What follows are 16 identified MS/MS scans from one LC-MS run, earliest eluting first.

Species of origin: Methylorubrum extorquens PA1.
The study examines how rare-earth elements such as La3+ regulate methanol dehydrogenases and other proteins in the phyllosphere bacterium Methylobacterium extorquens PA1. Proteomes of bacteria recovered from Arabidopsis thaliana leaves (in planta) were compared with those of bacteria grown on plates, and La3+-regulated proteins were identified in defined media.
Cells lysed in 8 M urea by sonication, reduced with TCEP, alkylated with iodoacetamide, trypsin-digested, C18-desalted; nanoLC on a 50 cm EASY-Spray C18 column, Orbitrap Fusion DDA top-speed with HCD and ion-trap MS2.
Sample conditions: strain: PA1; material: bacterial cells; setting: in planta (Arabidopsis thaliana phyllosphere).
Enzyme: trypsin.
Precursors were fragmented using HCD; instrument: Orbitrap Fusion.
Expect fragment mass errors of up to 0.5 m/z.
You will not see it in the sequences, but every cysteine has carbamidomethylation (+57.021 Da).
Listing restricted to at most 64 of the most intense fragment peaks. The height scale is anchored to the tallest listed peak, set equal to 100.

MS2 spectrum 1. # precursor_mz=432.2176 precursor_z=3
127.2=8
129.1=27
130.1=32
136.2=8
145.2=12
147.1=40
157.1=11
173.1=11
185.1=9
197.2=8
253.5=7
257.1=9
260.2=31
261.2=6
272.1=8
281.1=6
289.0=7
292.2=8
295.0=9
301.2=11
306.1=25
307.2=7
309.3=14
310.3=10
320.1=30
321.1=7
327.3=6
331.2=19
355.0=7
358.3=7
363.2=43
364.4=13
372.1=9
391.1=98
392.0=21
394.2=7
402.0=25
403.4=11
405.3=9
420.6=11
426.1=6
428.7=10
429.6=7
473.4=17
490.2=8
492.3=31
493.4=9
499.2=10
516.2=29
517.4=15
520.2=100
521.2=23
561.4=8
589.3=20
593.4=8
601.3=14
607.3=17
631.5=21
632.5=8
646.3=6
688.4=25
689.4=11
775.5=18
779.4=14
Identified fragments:
129.1 a1 or y1-H2O
136.2 immonium Y
147.1 y1
260.2 y2
292.2 a2
320.1 b2
331.2 y3
363.2 a3
391.1 b3
392.0 b3+i
516.2 y5
520.2 b4
521.2 b4+i
589.3 b5-H2O
607.3 b5
646.3 b6-H2O
688.4 y7
689.4 y7+i
775.5 y8
779.4 b7
Best match: RYAESGDNAALK
Confidence: confident, 99%
Alternatives: none close
PTMs: none
Mass error: -0.3 ppm
Bonds covered: 8 of 11
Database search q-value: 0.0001
Taxon: Methylorubrum extorquens
Order taken from the database: R1-Y2, G6-D7, N8-A9

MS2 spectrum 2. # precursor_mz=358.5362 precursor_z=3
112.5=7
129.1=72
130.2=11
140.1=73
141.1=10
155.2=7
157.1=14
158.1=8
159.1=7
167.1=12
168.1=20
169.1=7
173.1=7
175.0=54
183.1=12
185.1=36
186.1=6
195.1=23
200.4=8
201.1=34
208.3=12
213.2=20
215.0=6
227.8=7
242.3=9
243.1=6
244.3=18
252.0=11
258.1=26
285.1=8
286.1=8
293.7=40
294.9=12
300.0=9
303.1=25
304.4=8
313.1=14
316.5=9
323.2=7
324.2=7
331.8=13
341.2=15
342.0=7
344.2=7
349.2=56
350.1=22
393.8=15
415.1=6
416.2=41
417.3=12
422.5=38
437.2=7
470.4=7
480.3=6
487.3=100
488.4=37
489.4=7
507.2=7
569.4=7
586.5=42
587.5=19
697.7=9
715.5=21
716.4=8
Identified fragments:
157.1 y1-H2O
175.0 y1
213.2 b2-H2O
293.7 y5^2
303.1 y2
341.2 b4-H2O
393.8 y7^2
416.2 y3
417.3 y3+i
422.5 y8^2
487.3 y4
488.4 y4+i
586.5 y5
587.5 y5+i
715.5 y6
716.4 y6+i
Best match: ETGAEVALKR
Confidence: confident, 99%
Alternatives: none close
PTMs: none
Mass error: -0.8 ppm
Bonds covered: 8 of 9
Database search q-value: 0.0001
Taxon: Methylorubrum extorquens
Order taken from the database: E1-T2

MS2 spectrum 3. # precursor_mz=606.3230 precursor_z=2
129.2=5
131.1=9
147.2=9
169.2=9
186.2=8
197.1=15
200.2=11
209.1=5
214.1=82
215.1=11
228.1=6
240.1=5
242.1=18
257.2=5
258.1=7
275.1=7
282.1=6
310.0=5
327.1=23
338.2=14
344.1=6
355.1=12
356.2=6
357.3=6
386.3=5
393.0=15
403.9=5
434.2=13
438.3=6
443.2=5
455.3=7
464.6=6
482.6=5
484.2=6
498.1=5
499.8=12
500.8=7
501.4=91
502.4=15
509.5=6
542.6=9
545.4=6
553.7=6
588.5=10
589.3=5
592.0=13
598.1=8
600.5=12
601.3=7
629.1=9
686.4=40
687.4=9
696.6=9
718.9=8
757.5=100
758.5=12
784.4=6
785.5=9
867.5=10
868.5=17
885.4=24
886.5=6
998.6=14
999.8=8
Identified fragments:
129.2 y1-H2O
147.2 y1
186.2 a2
197.1 b2-NH3
214.1 b2
257.2 y2-H2O
275.1 y2
327.1 b3
386.3 y3-H2O
438.3 b4-NH3
455.3 b4
499.8 y9^2
501.4 y4
502.4 y4+i
686.4 y6
687.4 y6+i
757.5 y7
758.5 y7+i
867.5 y8-H2O
868.5 y8-NH3
885.4 y8
886.5 y8+i
998.6 y9
999.8 y9+i
Best match: VNLQAGQPEQK
Confidence: confident, 99%
Alternatives: none close
PTMs: none
Mass error: +0.7 ppm
Bonds covered: 7 of 10
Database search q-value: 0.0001
Order taken from the database: V1-N2, G6-Q7, P8-E9

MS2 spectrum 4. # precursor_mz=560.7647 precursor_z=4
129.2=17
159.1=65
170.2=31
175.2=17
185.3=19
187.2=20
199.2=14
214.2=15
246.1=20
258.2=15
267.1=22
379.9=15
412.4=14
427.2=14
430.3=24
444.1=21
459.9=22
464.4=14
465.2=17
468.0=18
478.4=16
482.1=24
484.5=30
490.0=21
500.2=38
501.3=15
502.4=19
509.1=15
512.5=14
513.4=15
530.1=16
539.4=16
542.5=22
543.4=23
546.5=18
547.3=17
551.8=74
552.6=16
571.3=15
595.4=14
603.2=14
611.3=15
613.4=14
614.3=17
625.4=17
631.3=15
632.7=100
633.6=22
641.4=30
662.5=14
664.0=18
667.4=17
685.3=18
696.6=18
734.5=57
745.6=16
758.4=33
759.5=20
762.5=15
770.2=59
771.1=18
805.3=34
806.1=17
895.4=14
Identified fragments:
159.1 immonium W
246.1 y2
500.2 b5-H2O
501.3 b5-H2O+i
546.5 y4
613.4 b6-H2O
614.3 b6-NH3
631.3 b6
641.4 y10^2
685.3 b7-NH3
734.5 y11^2
758.4 y6
759.5 y6+i
770.2 y12^2
805.3 y13^2
895.4 y7
Best match: NSQSTLAAWQEEHPDYHVK
Confidence: confident, 99%
Alternatives: none close
PTMs: none
Mass error: +0.1 ppm
Bonds covered: 8 of 18
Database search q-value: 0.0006
Order taken from the database: N1-L6, Q10-E12, P14-D15, Y16-H17, V18-K19

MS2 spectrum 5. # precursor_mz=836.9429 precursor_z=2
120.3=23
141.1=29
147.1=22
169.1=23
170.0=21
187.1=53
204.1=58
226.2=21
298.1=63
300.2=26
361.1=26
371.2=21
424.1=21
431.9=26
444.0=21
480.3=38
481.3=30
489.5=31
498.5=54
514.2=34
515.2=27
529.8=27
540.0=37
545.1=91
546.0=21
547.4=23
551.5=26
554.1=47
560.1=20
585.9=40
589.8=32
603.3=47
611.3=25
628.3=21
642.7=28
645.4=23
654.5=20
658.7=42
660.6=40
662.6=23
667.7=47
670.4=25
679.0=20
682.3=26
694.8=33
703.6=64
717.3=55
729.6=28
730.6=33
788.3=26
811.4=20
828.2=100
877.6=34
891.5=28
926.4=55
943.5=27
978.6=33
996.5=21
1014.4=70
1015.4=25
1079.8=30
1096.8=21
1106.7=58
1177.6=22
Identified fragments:
120.3 immonium F
361.1 b4
371.2 y3-H2O
660.6 y5
717.3 y6
730.6 b8
828.2 precursor-H2O^2
943.5 y8
996.5 b11-NH3
Best match: AFAAAQGLPEGDRLTR
Confidence: confident, 99%
Alternatives: none close
PTMs: none
Mass error: +1.2 ppm
Bonds covered: 4 of 15
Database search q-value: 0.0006
Order taken from the database: A1-A4, A5-L8, P9-E10, D12-R16

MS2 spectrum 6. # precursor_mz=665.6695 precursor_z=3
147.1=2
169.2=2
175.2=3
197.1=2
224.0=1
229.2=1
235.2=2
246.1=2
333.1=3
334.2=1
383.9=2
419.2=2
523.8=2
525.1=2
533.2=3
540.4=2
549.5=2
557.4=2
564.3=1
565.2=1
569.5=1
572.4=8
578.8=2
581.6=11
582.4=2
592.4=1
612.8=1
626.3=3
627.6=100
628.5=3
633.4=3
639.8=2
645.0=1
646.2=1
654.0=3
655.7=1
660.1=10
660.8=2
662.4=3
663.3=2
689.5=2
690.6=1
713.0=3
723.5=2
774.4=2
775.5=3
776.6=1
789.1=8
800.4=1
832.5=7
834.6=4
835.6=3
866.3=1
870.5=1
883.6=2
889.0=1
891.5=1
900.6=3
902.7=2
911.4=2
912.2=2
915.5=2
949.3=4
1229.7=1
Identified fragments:
175.2 y1
333.1 y3
557.4 y5-H2O
581.6 b10^2
627.6 y17^3
660.1 precursor-H2O^3
662.4 y6
775.5 a7
789.1 y15^2
834.6 y8
949.3 y9
Best match: DFRAEALRSDATSIEASR
Confidence: probable, 90%
Alternatives: none close
PTMs: none
Mass error: +2.5 ppm
Bonds covered: 7 of 17
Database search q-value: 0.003
Taxon: Methylorubrum extorquens
Order taken from the database: F2-R3, A4-S9, A11-T12, S13-E15, A16-S17

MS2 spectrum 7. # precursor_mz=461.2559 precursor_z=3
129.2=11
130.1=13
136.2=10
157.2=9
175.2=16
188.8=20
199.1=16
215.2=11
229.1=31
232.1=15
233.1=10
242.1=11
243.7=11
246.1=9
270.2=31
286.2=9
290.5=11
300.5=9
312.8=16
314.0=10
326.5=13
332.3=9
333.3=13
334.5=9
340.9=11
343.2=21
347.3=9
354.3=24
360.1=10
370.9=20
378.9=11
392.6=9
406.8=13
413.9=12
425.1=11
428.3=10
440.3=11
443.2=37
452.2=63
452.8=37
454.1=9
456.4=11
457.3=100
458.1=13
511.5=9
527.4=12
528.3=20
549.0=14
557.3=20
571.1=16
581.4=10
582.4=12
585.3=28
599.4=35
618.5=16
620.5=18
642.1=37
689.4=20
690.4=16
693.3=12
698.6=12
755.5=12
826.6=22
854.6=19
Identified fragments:
175.2 y1
229.1 y4^2 or y2-NH3
246.1 y2
286.2 b2
343.2 y3-NH3
360.1 y3
440.3 y4-NH3
457.3 y4
527.4 a4
528.3 y5
549.0 y10^2
599.4 y6
642.1 y11^2
Best match: VWRLPMAAPNAR
Confidence: confident, 99%
Alternatives: none close
PTMs: none
Mass error: +0.7 ppm
Bonds covered: 8 of 11
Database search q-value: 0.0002
Taxon: Methylorubrum extorquens
Order taken from the database: R3-M6

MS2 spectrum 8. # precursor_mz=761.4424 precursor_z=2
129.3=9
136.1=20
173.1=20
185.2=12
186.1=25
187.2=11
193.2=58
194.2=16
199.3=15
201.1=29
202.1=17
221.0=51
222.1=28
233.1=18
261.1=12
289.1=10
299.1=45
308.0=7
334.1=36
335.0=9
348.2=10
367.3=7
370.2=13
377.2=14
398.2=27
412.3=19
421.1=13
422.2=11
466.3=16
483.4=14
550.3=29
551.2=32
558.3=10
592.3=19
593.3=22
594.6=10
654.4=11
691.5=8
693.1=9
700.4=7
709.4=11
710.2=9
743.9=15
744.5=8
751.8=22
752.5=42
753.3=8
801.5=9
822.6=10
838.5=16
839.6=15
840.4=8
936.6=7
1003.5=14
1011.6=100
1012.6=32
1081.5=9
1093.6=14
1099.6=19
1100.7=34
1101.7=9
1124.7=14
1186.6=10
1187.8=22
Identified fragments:
186.1 b2
299.1 b3
370.2 a4
398.2 b4
483.4 a5 or y5-H2O
558.3 y6
700.4 y8
752.5 precursor-H2O^2
801.5 y9
822.6 b8
936.6 a10
1003.5 b11-H2O
1011.6 y11
1012.6 y11+i
1100.7 b12-H2O
1101.7 b12-H2O+i
1124.7 y12
Best match: GQLVIPITAAGPGTAR
Confidence: probable, 90%
Alternatives: none close
PTMs: none
Mass error: +1.8 ppm
Bonds covered: 7 of 15
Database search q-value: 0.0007
Taxon: Methylorubrum extorquens
Order taken from the database: G1-Q2, P6-I7, G11-R16

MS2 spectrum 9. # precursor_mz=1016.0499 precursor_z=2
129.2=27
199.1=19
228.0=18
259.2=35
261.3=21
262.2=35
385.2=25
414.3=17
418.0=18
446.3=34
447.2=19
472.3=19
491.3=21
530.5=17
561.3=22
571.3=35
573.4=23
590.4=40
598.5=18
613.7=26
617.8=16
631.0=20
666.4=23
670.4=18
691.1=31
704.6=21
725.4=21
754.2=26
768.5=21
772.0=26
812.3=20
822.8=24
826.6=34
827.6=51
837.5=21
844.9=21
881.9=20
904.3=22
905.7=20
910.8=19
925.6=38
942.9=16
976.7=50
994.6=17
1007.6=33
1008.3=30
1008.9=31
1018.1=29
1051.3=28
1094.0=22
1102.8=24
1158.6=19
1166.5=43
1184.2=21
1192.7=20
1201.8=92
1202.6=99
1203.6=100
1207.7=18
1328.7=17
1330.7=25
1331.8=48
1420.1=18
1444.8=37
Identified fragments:
262.2 b3
385.2 y3
472.3 y4 or b5-H2O
561.3 a6
571.3 b6-H2O
725.4 y7
826.6 y8
1201.8 y11
Best match: GFGVEVIKPYDTPVGSPIR
Confidence: probable, 90%
Alternatives: none close
PTMs: none
Mass error: +0.8 ppm
Bonds covered: 5 of 18
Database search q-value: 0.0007
Order taken from the database: G1-G3, V4-K8, P9-D11, P13-S16, P17-R19

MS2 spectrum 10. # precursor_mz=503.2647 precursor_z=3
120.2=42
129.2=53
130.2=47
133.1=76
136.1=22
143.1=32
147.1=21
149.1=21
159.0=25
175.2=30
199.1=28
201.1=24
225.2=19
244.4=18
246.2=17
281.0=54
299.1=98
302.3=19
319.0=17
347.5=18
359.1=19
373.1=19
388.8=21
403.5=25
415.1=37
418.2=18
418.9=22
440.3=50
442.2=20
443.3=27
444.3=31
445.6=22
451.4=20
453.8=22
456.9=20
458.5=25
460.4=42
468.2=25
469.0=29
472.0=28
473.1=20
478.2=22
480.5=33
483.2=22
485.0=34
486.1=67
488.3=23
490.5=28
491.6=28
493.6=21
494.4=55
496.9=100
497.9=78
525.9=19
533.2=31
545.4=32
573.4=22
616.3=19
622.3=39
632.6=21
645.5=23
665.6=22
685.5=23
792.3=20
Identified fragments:
120.2 immonium F
129.2 y1-H2O
147.1 y1
246.2 y2
359.1 y3 or b6^2
440.3 y4-H2O
442.2 b4-H2O
458.5 y4
460.4 y8^2 or b4
468.2 b8^2
525.9 b9^2
573.4 y5 or y10^2
Best match: FQSPEQFADVIVK
Confidence: confident, 98%
Alternatives: none close
PTMs: none
Mass error: +0.3 ppm
Bonds covered: 4 of 12
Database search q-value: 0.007
Order taken from the database: F1-A8, V10-I11

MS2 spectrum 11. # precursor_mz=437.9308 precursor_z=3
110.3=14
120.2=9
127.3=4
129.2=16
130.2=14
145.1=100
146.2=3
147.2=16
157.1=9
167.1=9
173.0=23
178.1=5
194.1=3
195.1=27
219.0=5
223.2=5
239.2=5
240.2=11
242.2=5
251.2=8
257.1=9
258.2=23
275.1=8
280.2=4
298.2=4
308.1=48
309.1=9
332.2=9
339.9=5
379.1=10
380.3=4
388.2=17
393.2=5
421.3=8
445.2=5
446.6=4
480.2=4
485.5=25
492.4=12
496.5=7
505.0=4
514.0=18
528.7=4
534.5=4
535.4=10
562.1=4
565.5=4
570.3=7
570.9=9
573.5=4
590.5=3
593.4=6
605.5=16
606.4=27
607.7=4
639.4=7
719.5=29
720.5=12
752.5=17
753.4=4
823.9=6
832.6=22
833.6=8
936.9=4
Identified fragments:
120.2 immonium F
129.2 y1-H2O or y2-H2O^2
145.1 a2
147.2 y1
257.1 y2-H2O
258.2 a3 or y2-NH3
388.2 y3
480.2 b5
485.5 y8^2
514.0 y9^2
535.4 y4
570.3 y10^2
593.4 b6
606.4 y5
719.5 y6
720.5 y6+i
832.6 y7
833.6 y7+i
Best match: TAIGHILAFLQK
Confidence: confident, 99%
Alternatives: none close
PTMs: none
Mass error: -0.4 ppm
Bonds covered: 9 of 11
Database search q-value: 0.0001
Order taken from the database: T1-A2, L10-Q11

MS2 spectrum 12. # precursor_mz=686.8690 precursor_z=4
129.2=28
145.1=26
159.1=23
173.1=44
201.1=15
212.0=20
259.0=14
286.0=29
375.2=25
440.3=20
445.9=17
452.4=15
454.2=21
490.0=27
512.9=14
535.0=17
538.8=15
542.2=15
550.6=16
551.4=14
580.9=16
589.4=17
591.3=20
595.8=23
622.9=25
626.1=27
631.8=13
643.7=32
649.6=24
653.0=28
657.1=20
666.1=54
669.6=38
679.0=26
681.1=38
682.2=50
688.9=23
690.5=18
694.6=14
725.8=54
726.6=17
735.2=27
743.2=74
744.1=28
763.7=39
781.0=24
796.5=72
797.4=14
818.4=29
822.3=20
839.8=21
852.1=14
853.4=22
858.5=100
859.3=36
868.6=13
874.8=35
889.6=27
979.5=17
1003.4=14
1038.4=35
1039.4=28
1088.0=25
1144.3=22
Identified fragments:
145.1 a2
159.1 immonium W
173.1 b2
212.0 b3-H2O
375.2 y3
589.4 y5
694.6 y12^2
725.8 y19^3
743.2 y13^2
796.5 y21^3
818.4 y7
858.5 y23^3
889.6 y8
1038.4 y18^2
1088.0 y19^2
1144.3 y20^2
Best match: ATGEVLVAEKFDPVVNWATKVDLDK
Confidence: confident, 99%
Alternatives: none close
PTMs: none
Mass error: +1.3 ppm
Bonds covered: 11 of 24
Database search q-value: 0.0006
Order taken from the database: A1-T2, G3-E4, A8-D12, V14-W17, T19-K20, V21-D22, L23-K25

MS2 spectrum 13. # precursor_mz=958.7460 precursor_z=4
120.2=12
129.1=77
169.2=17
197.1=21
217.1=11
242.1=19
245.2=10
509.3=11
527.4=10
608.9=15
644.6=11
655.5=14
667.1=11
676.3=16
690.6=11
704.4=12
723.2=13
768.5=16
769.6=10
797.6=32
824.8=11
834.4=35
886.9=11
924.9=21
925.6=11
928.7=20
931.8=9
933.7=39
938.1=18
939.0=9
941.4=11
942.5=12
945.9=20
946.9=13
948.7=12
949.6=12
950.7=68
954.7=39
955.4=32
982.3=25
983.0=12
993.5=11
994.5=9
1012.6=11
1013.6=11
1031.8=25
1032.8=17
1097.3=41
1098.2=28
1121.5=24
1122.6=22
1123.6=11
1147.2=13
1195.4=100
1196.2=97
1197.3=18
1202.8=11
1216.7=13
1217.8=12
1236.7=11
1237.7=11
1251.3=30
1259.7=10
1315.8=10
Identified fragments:
120.2 immonium F
129.1 y1-H2O
608.9 b12^2
704.4 y6
768.5 b8
769.6 b8+i
982.3 y18^2
993.5 y8
1012.6 b10
1031.8 y19^2
1097.3 y20^2
1121.5 y10
1195.4 y22^2
1216.7 b12
1217.8 b12+i
1236.7 y11
1237.7 y11+i
1315.8 b13
Best match: LKPGSATLPFFGVQPVMVDAEGKILDGACEGNLCIK
Confidence: probable, 90%
Alternatives: none close
PTMs: only the fixed ones
Mass error: +3.6 ppm
Bonds covered: 12 of 35
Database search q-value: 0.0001
Taxon: Methylorubrum extorquens
Order taken from the database: L1-L8, P9-F10, F11-G12, P15-V16, D19-L25, G27-A28, C29-E30, G31-K36

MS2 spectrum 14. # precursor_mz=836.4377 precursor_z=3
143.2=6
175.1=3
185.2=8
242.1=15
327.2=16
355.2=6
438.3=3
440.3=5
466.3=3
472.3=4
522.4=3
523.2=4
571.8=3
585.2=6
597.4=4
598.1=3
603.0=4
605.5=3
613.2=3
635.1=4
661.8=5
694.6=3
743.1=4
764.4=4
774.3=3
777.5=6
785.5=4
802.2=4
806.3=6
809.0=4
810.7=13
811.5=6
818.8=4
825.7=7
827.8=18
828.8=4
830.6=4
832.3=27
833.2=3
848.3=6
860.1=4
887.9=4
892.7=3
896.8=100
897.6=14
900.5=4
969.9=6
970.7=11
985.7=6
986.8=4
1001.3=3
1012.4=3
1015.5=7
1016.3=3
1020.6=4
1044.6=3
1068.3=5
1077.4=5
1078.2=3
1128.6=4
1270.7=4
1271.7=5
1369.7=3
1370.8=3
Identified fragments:
175.1 y1
185.2 b2
242.1 b3
327.2 a4
355.2 b4
896.8 y16^2
900.5 y7
969.9 y17^2
1015.5 y8
1016.3 y8+i
1020.6 y18^2
1128.6 y9
1270.7 y11
1369.7 y12
Best match: LAGILTFPPEVVAALDEHCAVER
Confidence: confident, 99%
Alternatives: none close
PTMs: only the fixed ones
Mass error: +0.9 ppm
Bonds covered: 12 of 22
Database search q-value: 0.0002
Order taken from the database: L1-A2, P8-V11, E17-E22

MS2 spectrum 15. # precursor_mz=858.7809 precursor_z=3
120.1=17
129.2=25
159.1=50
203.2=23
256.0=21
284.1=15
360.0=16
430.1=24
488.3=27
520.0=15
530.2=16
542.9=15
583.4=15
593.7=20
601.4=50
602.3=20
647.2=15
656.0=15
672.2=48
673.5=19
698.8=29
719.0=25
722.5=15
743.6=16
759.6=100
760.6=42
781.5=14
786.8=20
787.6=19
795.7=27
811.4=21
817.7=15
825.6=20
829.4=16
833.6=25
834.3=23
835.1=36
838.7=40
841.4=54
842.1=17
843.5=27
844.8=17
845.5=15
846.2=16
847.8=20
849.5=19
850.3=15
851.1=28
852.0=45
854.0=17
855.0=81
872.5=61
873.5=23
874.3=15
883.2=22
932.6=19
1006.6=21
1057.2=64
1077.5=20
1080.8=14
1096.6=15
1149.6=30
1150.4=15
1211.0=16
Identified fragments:
120.1 immonium F
159.1 immonium W
488.3 y4
583.4 y5-H2O
601.4 y5
602.3 y5+i
759.6 y7
760.6 y7+i
852.0 b14^2
872.5 y8
873.5 y8+i
883.2 y16^2
932.6 y17^2
1077.5 b8-H2O
1149.6 y20^2
Best match: EFWTFVREPGGPWLLSAIQQGR
Confidence: probable, 90%
Alternatives: none close
PTMs: none
Mass error: +1.1 ppm
Bonds covered: 7 of 21
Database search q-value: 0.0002
Order taken from the database: E1-F2, W3-F5, R7-L14, S16-A17, Q19-R22

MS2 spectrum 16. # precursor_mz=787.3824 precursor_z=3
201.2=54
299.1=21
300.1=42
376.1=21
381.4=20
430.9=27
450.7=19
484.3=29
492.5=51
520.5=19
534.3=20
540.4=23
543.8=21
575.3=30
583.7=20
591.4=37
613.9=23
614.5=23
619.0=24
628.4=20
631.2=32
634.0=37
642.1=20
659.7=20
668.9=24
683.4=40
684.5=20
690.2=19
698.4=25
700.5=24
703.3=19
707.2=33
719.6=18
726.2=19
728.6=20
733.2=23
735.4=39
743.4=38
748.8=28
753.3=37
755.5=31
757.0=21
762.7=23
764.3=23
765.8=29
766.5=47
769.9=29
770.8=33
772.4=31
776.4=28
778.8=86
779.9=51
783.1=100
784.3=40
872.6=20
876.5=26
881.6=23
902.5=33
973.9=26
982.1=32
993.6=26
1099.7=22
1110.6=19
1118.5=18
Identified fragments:
201.2 a2
300.1 b3
492.5 y4
591.4 y5
876.5 b16-H2O^2
881.6 y15^2
1118.5 y9
Best match: DIAADLCEIGLANSYYVGLM(ox)R
Confidence: probable, 90%
Alternatives: none close
PTMs: oxidation on M20
Mass error: +2.8 ppm
Bonds covered: 5 of 20
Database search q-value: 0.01
Order taken from the database: D1-A3, A4-L6, C7-A12, N13-Y16, G18-R21